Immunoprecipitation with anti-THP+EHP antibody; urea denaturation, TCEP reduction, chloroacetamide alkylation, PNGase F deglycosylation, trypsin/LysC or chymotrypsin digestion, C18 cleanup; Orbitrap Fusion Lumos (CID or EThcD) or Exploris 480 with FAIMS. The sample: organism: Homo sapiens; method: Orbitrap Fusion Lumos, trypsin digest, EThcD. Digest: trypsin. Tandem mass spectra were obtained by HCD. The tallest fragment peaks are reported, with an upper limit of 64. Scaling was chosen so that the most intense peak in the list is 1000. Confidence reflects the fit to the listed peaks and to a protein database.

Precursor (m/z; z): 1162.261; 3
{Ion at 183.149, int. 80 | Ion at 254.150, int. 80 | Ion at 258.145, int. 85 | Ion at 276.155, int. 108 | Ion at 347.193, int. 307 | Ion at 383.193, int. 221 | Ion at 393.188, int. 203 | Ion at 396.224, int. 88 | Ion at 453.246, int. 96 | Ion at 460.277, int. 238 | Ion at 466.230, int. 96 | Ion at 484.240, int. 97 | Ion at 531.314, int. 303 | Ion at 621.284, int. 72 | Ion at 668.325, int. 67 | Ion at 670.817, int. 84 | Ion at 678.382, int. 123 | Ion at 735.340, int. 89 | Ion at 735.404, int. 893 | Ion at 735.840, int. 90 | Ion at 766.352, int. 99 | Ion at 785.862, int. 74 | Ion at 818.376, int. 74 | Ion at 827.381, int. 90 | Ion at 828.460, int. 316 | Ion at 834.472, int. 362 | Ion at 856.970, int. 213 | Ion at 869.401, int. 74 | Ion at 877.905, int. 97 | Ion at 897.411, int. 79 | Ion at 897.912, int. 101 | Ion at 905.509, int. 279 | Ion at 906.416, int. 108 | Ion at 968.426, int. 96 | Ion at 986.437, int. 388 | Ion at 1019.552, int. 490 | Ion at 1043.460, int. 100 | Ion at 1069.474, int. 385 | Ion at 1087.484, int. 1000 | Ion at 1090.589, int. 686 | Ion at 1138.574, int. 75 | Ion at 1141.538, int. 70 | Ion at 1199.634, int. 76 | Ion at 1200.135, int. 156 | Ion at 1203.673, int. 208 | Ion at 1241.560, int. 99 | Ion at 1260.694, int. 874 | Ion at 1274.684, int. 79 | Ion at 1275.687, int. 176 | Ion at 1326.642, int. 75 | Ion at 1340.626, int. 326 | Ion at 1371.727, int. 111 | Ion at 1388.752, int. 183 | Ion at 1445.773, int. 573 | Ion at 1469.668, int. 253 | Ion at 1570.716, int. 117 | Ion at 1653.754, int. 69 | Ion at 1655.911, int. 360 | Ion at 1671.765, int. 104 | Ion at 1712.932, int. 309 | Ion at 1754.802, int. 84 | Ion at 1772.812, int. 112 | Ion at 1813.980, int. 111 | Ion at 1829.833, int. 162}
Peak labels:
276.155: y2
347.193: y3
460.277: y4
531.314: y5
678.382: y6
735.404: y7
834.472: y8
905.509: y9
1019.552: y10
1090.589: y11
1203.673: y12
1260.694: y13
1388.752: y14
1445.773: y15
1655.911: y17
828.460: y17++
1712.932: y18
856.970: y18++
1813.980: y19
1199.634: y25++
393.188: b4
766.352: b7
986.437: b9
1087.484: b10
1241.560: b12
621.284: b12++
1340.626: b13
670.817: b13++
1469.668: b14
735.340: b14++
1570.716: b15
785.862: b15++
1671.765: b16
1772.812: b17
1829.833: b18
1141.538: b23++
258.145: y2-H2O
1371.727: y14-NH3
968.426: b9-H2O
1069.474: b10-H2O
1653.754: b16-H2O
827.381: b16-H2O++
1754.802: b17-H2O
877.905: b17-H2O++
906.416: b18-H2O++
254.150: PGV internal
383.193: PGVE internal
396.224: PLGQ internal
453.246: PLGQG internal
484.240: PGVET internal
735.840: b14++ 13C
1200.135: y25++ 13C
Potential peptides:
1. TPGHPEFGYTPGVETTTGPLGQGLANAVGFALAEK, 90%
Elemental formula: C157H238N40O50
Matched intensity: 92%
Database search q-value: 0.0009